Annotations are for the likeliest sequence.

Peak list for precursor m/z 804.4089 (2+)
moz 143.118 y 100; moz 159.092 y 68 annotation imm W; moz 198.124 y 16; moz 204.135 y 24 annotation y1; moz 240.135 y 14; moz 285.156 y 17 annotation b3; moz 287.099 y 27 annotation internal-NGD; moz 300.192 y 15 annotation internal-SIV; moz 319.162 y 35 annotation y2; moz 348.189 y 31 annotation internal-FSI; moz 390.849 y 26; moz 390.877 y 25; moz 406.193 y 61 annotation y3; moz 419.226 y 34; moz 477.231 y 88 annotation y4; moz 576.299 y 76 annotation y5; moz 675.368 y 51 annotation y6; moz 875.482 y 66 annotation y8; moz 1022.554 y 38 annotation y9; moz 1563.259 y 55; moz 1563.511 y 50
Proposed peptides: {"LNGDWFSIVVASDK(+57.02)": "tentative", "LNGDWFSIVVASD(+57.02)K": "speculative"}
Observed mass: 1606.803 Da

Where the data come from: Organism of origin: Rattus norvegicus. The study defines the protein composition of scent marks deposited by female rats and compares it with voided urine and clitoral gland extracts to identify the tissue origin of scent proteins. Samples come from Brown Norway and Wistar Han laboratory females and from wild-caught females, and were analysed by label-free quantitative proteomics. Conditions of this sample: method: nanoLC-MS/MS, data-dependent acquisition, label-free. The digesting enzyme was trypsin.